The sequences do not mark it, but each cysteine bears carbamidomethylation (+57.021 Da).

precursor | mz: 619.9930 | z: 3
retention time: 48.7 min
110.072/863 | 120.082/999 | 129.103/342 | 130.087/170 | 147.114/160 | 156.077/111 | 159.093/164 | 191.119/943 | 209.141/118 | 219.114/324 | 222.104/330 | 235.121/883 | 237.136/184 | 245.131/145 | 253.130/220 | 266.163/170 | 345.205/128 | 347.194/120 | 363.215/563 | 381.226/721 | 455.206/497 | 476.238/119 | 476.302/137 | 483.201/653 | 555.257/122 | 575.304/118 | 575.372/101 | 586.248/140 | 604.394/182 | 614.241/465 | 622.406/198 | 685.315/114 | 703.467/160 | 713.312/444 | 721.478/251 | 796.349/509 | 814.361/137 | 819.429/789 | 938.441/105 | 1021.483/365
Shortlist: {"[Gln->pyro-Glu]-QSFHMVTWHVLKPHK": 0.99}
Mods: cyclisation to pyroglutamate on the N-terminus | Formula: C88H128N24O19S | Theoretical neutral mass: 1856.9508 Da | Precursor error: +3.4 ppm | Share of listed intensity explained: 74% | Bonds covered: 8 of 14 | Source protein: Zinc finger protein 394 (ZNF394, Q53GI3) | Protein's organism: Homo sapiens | Neutral mass: 1856.957 Da | Residues the ladder does not order: Q1-H4, W8-H9, L11-K12, P13-H14
Assigned peaks: 120.08 = imm F; 191.12 = y3^2; 235.12 = internal PH; 110.07 = imm H; 381.23 = y3; 483.20 = b4; 363.22 = y3-18; 796.35 = b7-18; 455.21 = a4; 614.24 = b5; 713.31 = b6; 129.10 = y1-18; 721.48 = y6; 622.41 = y5; 237.14 = internal HV; 130.09 = y1-17; 266.16 = y2-18; 159.09 = imm W; 147.11 = y1; 586.25 = a5; 814.36 = b7; 476.30 = internal LKPH; 209.14 = internal HV-28; 685.32 = a6

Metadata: organism=Homo sapiens. Cleaved with trypsin. Fragmented by HCD.